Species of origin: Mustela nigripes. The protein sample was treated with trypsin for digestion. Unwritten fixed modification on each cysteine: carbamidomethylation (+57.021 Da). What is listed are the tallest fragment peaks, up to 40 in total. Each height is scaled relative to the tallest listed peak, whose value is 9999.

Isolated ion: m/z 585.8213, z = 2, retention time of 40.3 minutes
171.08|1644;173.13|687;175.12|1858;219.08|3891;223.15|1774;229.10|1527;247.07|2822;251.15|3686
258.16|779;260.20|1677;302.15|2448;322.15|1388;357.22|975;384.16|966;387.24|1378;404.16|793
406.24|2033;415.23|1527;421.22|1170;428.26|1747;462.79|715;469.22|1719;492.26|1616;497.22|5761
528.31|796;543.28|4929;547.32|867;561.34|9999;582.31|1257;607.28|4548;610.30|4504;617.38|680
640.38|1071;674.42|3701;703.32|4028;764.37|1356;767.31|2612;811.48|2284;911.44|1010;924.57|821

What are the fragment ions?
y2+ 260.20, y5+ 561.34, y6+ 674.42, y7+ 811.48, y7++ 406.24, y8+ 924.57, y8++ 462.79, y9++ 528.31, b2+ 247.07, b4+ 497.22, b5+ 610.30, b7+ 764.37, b8+ 911.44, a2+ 219.08, a4+ 469.22, a5+ 582.31, internal LH-CO 223.15, internal LH 251.15, internal PGF 302.15, internal LPGF 415.23

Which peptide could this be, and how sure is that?
DMLHLPGFLK
Estimated confidence: very strong, 99%

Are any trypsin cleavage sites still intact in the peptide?
None were missed.